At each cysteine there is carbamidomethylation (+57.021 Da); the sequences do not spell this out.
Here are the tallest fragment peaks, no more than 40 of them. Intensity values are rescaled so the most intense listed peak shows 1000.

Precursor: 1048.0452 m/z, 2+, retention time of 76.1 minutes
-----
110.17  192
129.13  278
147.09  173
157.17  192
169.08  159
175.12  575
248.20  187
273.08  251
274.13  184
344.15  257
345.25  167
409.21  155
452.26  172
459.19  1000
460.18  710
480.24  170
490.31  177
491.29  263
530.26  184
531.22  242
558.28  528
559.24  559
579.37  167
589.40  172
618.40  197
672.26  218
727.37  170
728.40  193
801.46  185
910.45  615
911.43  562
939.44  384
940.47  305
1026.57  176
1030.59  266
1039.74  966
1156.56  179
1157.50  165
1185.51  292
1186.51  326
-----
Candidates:
  RGVLAVMPDMDKFPYTVR - 90%
Precursor mass error: +0.2 ppm | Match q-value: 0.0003 | Measured neutral mass: 2094.076 Da | Order not fixed by the main ion series: R1-M7, P8-D9, M10-D11, K12-V17
Matched peaks: [(129.13, "a1+"), (157.17, "y1-H2O+"), (175.12, "y1+"), (409.21, "b4-NH3+"), (480.24, "b5-NH3+"), (579.37, "b6-NH3+"), (618.40, "y5-NH3+"), (727.37, "b7+"), (910.45, "y7+"), (939.44, "b9+"), (1156.56, "y9+"), (1157.50, "y9+ iso1"), (1185.51, "b11+")]

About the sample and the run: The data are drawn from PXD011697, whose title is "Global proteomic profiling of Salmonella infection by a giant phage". The biological source of the sample is Salmonella phage SPN3US. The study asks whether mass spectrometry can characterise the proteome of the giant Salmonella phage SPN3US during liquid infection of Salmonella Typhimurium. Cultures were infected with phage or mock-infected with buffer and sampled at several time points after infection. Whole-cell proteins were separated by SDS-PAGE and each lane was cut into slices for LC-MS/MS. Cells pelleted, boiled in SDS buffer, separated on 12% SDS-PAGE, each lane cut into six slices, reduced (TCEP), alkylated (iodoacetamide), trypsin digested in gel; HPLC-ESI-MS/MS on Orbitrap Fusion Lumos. Sample details: material: cells; medium: M9CA medium with glucose. Digestion protease: trypsin. Acquisition instrument: Orbitrap Fusion Lumos. Fragment tolerance: 0.5 m/z.